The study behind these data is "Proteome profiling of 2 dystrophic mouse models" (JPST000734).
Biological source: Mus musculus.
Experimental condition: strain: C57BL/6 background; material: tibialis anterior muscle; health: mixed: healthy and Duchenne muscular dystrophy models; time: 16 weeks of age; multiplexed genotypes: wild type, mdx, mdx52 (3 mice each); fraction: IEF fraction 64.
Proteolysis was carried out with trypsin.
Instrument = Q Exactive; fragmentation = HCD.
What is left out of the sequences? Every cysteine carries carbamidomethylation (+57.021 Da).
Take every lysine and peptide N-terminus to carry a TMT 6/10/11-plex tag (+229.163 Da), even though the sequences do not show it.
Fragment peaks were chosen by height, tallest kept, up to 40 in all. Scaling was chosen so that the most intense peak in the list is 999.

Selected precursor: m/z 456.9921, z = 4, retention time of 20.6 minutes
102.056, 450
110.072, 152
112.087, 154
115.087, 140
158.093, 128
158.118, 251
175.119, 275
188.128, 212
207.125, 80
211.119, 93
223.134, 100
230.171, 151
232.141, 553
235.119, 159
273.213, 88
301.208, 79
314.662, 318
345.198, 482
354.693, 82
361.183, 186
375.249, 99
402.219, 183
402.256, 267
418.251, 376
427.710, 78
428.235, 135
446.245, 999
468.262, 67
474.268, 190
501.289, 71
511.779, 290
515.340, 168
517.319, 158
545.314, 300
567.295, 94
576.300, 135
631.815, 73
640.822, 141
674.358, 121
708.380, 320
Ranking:
#1 DTVEESARPHLEGR (secure, 99%)
Calculated mass: 1823.9329 Da; Error: +3.5 ppm; Matched intensity: 74%; Bond coverage: 11 of 13; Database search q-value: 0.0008; Protein match: NADH:ubiquinone oxidoreductase core subunit V3 (Ndufv3, Q3U422)
Marked peaks: imm. E (102.06); imm. H (110.07); imm. R-NH3 (112.09); y1-NH3 (158.09); y1 (175.12); PH-CO internal (207.13); tag ion (230.17); y2 (232.14); PH internal (235.12); b1 (345.20); y6(2+) (354.69); y3 (361.18); a2 (418.25); b2-H2O (428.24); b2 (446.25); y8(2+) (468.26); y4 (474.27); y9(2+) (511.78); a3 (517.32); b3 (545.31); y10-H2O(2+) (567.30); y10(2+) (576.30); y11-H2O(2+) (631.82); y11(2+) (640.82); b4 (674.36); y6 (708.38)